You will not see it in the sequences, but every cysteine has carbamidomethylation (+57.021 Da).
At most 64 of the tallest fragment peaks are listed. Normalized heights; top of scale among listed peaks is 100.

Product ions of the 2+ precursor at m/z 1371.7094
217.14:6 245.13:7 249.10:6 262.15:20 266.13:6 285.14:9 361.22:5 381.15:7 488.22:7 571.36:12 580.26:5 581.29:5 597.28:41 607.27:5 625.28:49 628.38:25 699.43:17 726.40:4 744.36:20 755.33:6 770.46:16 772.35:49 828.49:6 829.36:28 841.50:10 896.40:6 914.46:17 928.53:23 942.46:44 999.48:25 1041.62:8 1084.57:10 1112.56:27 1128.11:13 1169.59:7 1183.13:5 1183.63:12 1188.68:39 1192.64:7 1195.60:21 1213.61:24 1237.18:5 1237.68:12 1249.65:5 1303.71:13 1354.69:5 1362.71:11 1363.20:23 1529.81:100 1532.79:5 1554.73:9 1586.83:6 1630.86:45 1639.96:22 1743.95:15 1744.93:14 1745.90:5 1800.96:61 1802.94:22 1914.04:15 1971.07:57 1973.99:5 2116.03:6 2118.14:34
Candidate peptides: {"LMDQHFGLGLTPEDFLSAAAGPLVSR": "99%"}
Mods: none
Theoretical neutral mass: 2741.3847 Da
Precursor error: +7.1 ppm
Intensity explained: 84%
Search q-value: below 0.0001
Organism: Bombyx mori
Order taken from the database: L1-M2, D3-Q4, P12-E13, P22-L23, S25-R26
Fragment ions:
217.14  a2
245.13  b2
262.15  y2
266.13  internal QH
285.14  internal HF
361.22  y3
381.15  internal DQH
488.22  b4
571.36  y5
597.28  a5
607.27  b5-H2O
625.28  b5
628.38  y6
699.43  y7
744.36  a6
755.33  b6-NH3
770.46  y8
772.35  b6
841.50  y9
914.46  a8
928.53  y10
942.46  b8
999.48  b9
1041.62  y11
1084.57  a10
1112.56  b10
1128.11  y22^2
1183.13  y23-H2O^2
1183.63  y23-NH3^2
1188.68  y12
1195.60  b11-H2O
1213.61  b11
1249.65  y24^2
1303.71  y13
1362.71  prec-H2O^2
1363.20  prec-NH3^2
1529.81  y15
1554.73  b14
1630.86  y16
1743.95  y17
1800.96  y18
1914.04  y19
1971.07  y20
2118.14  y21

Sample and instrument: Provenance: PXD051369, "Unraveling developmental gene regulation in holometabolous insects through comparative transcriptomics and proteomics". The biological source of the sample is Bombyx mori. Sample conditions: material: whole animal; time: egg, freshly laid (white); stage: egg. Enzymatic digestion was performed using trypsin. Acquisition details: instrument Orbitrap Exploris 480, fragmentation HCD.